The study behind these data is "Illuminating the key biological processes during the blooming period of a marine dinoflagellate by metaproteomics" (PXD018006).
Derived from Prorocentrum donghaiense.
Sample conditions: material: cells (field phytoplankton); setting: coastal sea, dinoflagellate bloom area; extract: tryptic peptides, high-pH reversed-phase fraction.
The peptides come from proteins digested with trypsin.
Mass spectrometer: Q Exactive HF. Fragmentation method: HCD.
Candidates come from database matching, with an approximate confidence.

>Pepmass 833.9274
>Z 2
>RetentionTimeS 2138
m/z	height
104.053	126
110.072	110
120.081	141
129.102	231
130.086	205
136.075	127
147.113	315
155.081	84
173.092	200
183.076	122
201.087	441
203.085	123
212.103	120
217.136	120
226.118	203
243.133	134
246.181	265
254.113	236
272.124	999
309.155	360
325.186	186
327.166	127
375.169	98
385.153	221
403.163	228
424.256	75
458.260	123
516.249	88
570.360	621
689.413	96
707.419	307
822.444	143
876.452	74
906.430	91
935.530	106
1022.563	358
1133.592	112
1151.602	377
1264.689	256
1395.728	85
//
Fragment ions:
  147.113 y(1)
  246.181 y(2)
  570.360 y(5)
  707.419 y(6)
  822.444 y(7)
  935.530 y(8)
  1022.563 y(9)
  1151.602 y(10)
  1264.689 y(11)
  1395.728 y(12)
  201.087 b(2)
  272.124 b(3)
  403.163 b(4)
  516.249 b(5)
  129.102 y(1)-H2O
  130.086 y(1)-NH3
  1133.592 y(10)-H2O
  183.076 b(2)-H2O
  254.113 b(3)-H2O
  385.153 b(4)-H2O
  173.092 a(2)
  375.169 a(4)
  203.085 int AM
  212.103 int PN
  243.133 int LE
  325.186 int PNI
  424.256 int PNIV
  104.053 Imm-M
  110.072 Imm-H
Leading candidate: EAAMLESLDHPNIVK
Probability: 0.99
Formula: C72H119N19O24S
Error: +0.4 ppm
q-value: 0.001
Precursor neutral mass: 1665.840 Da